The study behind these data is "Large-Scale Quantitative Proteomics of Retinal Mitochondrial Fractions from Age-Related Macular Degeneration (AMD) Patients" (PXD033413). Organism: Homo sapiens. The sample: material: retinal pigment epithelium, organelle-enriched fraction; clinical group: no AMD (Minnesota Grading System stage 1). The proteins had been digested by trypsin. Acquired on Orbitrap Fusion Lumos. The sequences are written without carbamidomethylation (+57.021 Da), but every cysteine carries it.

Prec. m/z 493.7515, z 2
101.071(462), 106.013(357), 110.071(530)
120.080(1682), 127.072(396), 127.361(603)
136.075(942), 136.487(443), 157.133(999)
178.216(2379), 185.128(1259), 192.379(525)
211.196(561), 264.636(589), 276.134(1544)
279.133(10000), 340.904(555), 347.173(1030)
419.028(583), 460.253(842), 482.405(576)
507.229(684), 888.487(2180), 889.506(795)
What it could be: {"IAFQFTPY": "low"}
Peak identities:
| m/z | ion |
|---|---|
| 101.071 | immonium Q |
| 120.080 | immonium F |
| 136.075 | immonium Y |
| 157.133 | a2 |
| 185.128 | b2 |
| 276.134 | int FQ |
| 279.133 | y2 |
| 347.173 | int AFQ |
| 460.253 | b4 |